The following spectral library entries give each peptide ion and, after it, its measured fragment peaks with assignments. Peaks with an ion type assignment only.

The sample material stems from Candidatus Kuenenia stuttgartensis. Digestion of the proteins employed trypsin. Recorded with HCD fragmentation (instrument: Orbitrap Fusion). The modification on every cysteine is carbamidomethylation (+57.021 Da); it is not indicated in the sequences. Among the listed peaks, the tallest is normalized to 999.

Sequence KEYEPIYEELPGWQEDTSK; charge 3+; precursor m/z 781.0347
mz:129.103 ab:41 (y1-H2O),
mz:136.076 ab:152 (immonium Y),
mz:147.114 ab:22 (y1),
mz:155.082 ab:36 (int(PG)),
mz:183.150 ab:38 (int(PI-CO)),
mz:211.145 ab:27 (int(PI)),
mz:234.146 ab:30 (y2),
mz:241.083 ab:22 (int(EE-H2O)),
mz:259.094 ab:62 (int(EE)),
mz:265.120 ab:33 (int(EY-CO)),
mz:293.115 ab:118 (int(EY)),
mz:335.194 ab:54 (y3),
mz:341.163 ab:33 (int(PGW)),
mz:374.210 ab:24 (int(PIY)),
mz:422.158 ab:90 (int(EYE)),
mz:450.222 ab:39 (y4),
mz:469.221 ab:46 (int(PGWQ)),
mz:503.253 ab:52 (int(YEPI)),
mz:515.238 ab:24 (y9-H2O^2),
mz:524.243 ab:556 (y9^2),
mz:526.753 ab:29 (b8^2),
mz:532.243 ab:25 (b4-H2O),
mz:550.254 ab:86 (b4),
mz:561.254 ab:21 (y5-H2O),
mz:579.265 ab:81 (y5),
mz:580.786 ab:33 (y10^2),
mz:591.275 ab:22 (b9^2),
mz:598.265 ab:39 (int(PGWQE)),
mz:632.296 ab:85 (int(PIYEE)),
mz:647.307 ab:24 (b5),
mz:689.314 ab:20 (y6-H2O),
mz:690.297 ab:33 (y6-NH3),
mz:707.324 ab:98 (y6),
mz:713.292 ab:90 (int(PGWQED)),
mz:732.397 ab:25 (a6),
mz:742.381 ab:22 (b6-H2O),
mz:745.381 ab:26 (int(PIYEEL)),
mz:760.392 ab:283 (b6),
mz:893.405 ab:99 (y7),
mz:923.456 ab:159 (b7),
mz:950.426 ab:192 (y8),
mz:1029.469 ab:57 (y9-H2O),
mz:1047.480 ab:999 (y9),
mz:1052.499 ab:146 (b8),
mz:1153.546 ab:29 (a9),
mz:1160.565 ab:39 (y10),
mz:1163.531 ab:33 (b9-H2O),
mz:1181.542 ab:396 (b9),
mz:1266.630 ab:24 (a10),
mz:1294.626 ab:111 (b10)
Reliability: 0.99

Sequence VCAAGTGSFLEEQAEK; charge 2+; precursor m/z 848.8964
mz:129.103 ab:66 (y1-H2O),
mz:133.044 ab:102 (immonium C(cam)),
mz:147.114 ab:105 (y1),
mz:204.081 ab:136 (int(CA-CO)),
mz:232.076 ab:204 (int(CA)),
mz:232.113 ab:260 (a2),
mz:258.146 ab:84 (y2-H2O),
mz:260.108 ab:985 (b2),
mz:276.157 ab:90 (y2),
mz:303.114 ab:400 (int(CAA)),
mz:331.145 ab:999 (b3),
mz:347.194 ab:173 (y3),
mz:360.135 ab:101 (int(CAAG)),
mz:374.187 ab:85 (a4),
mz:402.182 ab:178 (b4),
mz:457.242 ab:74 (y4-H2O),
mz:458.227 ab:82 (y4-NH3),
mz:475.254 ab:263 (y4),
mz:542.242 ab:109 (b6-H2O),
mz:586.286 ab:72 (y5-H2O),
mz:604.297 ab:380 (y5),
mz:733.340 ab:385 (y6),
mz:846.425 ab:365 (y7),
mz:993.494 ab:288 (y8),
mz:1080.526 ab:256 (y9),
mz:1137.547 ab:745 (y10),
mz:1238.595 ab:323 (y11),
mz:1277.605 ab:148 (y12-H2O),
mz:1295.617 ab:875 (y12),
mz:1348.646 ab:109 (y13-H2O),
mz:1366.655 ab:543 (y13),
mz:1367.657 ab:576 (y13 iso1),
mz:1419.682 ab:70 (y14-H2O),
mz:1420.685 ab:87 (y14-H2O iso1),
mz:1437.693 ab:531 (y14),
mz:1438.696 ab:645 (y14 iso1)
Reliability: 0.99

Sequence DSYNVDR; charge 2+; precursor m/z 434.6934
mz:136.076 ab:999 (immonium Y),
mz:158.093 ab:44 (y1-NH3),
mz:175.072 ab:378 (a2),
mz:175.120 ab:487 (y1),
mz:203.067 ab:104 (b2),
mz:273.121 ab:108 (y2-NH3),
mz:278.115 ab:105 (int(YN)),
mz:290.147 ab:179 (y2),
mz:348.120 ab:42 (b3-H2O),
mz:372.190 ab:40 (y3-NH3),
mz:389.216 ab:299 (y3),
mz:486.233 ab:224 (y4-NH3),
mz:503.260 ab:876 (y4),
mz:649.296 ab:54 (y5-NH3),
mz:666.324 ab:522 (y5)
Reliability: 0.99

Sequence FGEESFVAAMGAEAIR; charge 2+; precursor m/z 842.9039
mz:120.082 ab:160 (immonium F),
mz:175.120 ab:103 (y1),
mz:177.103 ab:26 (a2),
mz:187.072 ab:80 (int(GE)),
mz:205.098 ab:151 (b2),
mz:235.109 ab:33 (int(SF)),
mz:241.083 ab:29 (int(EE-H2O)),
mz:259.094 ab:78 (int(EE)),
mz:316.116 ab:98 (int(GEE)),
mz:334.141 ab:145 (b3),
mz:334.178 ab:31 (int(SFV)),
mz:346.142 ab:53 (int(ESF-H2O)),
mz:359.242 ab:73 (y3),
mz:364.152 ab:37 (int(ESF)),
mz:445.174 ab:33 (b4-H2O),
mz:463.185 ab:107 (b4),
mz:488.285 ab:39 (y4),
mz:532.206 ab:41 (b5-H2O),
mz:550.214 ab:35 (b5),
mz:559.322 ab:42 (y5),
mz:616.344 ab:308 (y6),
mz:679.275 ab:38 (b6-H2O),
mz:697.286 ab:41 (b6),
mz:747.385 ab:288 (y7),
mz:818.423 ab:493 (y8),
mz:889.460 ab:999 (y9),
mz:988.529 ab:582 (y10),
mz:1135.598 ab:265 (y11),
mz:1222.630 ab:281 (y12),
mz:1351.673 ab:92 (y13)
Reliability: 0.99

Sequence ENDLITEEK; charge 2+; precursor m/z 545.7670
mz:129.103 ab:86 (y1-H2O),
mz:130.087 ab:48 (y1-NH3),
mz:147.114 ab:111 (y1),
mz:201.125 ab:63 (int(DL-CO)),
mz:215.140 ab:41 (int(IT)),
mz:216.099 ab:28 (a2),
mz:226.084 ab:257 (b2-H2O),
mz:227.068 ab:29 (b2-NH3),
mz:229.119 ab:35 (int(DL)),
mz:230.078 ab:30 (int(ND)),
mz:231.099 ab:76 (int(TE)),
mz:244.094 ab:43 (b2),
mz:258.146 ab:167 (y2-H2O),
mz:276.157 ab:297 (y2),
mz:341.111 ab:437 (b3-H2O),
mz:359.122 ab:96 (b3),
mz:360.142 ab:60 (int(TEE)),
mz:387.190 ab:183 (y3-H2O),
mz:405.200 ab:123 (y3),
mz:454.196 ab:161 (b4-H2O),
mz:473.226 ab:32 (int(ITEE)),
mz:488.238 ab:67 (y4-H2O),
mz:506.248 ab:999 (y4),
mz:601.322 ab:84 (y5-H2O),
mz:619.333 ab:807 (y5),
mz:732.418 ab:211 (y6),
mz:847.445 ab:292 (y7),
mz:961.487 ab:44 (y8)
Reliability: 0.99